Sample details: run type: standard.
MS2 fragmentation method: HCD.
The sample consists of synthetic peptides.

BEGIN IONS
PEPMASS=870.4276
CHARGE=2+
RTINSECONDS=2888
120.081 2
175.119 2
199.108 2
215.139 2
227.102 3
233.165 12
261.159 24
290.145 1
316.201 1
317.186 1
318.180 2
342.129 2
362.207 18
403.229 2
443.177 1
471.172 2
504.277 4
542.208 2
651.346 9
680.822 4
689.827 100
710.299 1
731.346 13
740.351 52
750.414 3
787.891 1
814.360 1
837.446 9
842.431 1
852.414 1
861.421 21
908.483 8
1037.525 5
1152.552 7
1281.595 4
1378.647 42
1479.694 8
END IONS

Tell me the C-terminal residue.
Arginine [R].

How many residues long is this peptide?
15 residues in total.

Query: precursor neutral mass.
Taking the proton mass 1.00728 off the m/z and then multiplying by 2 gives 1738.841 Da.

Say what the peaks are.
120.081 (Imm-F) | 175.119 (y1+) | 199.108 (int. TP) | 215.139 (int. LT) | 227.102 (int. PE) | 233.165 (a2+) | 261.159 (b2+) | 290.145 (y2+) | 342.129 (int. PED) | 362.207 (b3+) | 403.229 (y3+) | 443.177 (int. TPED) | 471.172 (int. PEDE) | 504.277 (y4+) | 542.208 (int. PEDEA) | 651.346 (y5+) | 680.822 (y12-H2O++) | 689.827 (y12++) | 731.346 (y13-H2O++) | 740.351 (y13++) | 750.414 (y6+) | 787.891 (y14-H2O++) | 814.360 (b7-H2O+) | 837.446 (y7+) | 861.421 (p-H2O++) | 908.483 (y8+) | 1037.525 (y9+) | 1152.552 (y10+) | 1281.595 (y11+) | 1378.647 (y12+) | 1479.694 (y13+)

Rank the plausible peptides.
FLTPEDEASVFTLDR, 0.99